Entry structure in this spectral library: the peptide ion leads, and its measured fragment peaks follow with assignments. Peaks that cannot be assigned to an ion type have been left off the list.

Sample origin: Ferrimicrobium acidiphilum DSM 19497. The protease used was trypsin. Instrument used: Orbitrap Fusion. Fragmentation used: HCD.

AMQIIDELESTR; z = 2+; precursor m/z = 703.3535
"175.090","14" "a2";
"203.085","9" "b2";
"214.155","5" "int. QI-CO";
"242.152","6" "int. QI";
"260.106","6" "int. MQ";
"331.145","36" "b3";
"363.202","10" "y3";
"444.230","15" "b4";
"492.241","7" "y4";
"593.311","26" "y10-H2O^2";
"605.324","14" "y5";
"734.371","21" "y6";
"849.398","64" "y7";
"962.482","100" "y8";
"1075.567","62" "y9";
"1186.596","9" "y10-NH3";
"1203.623","19" "y10"
Reliability: secure, 99%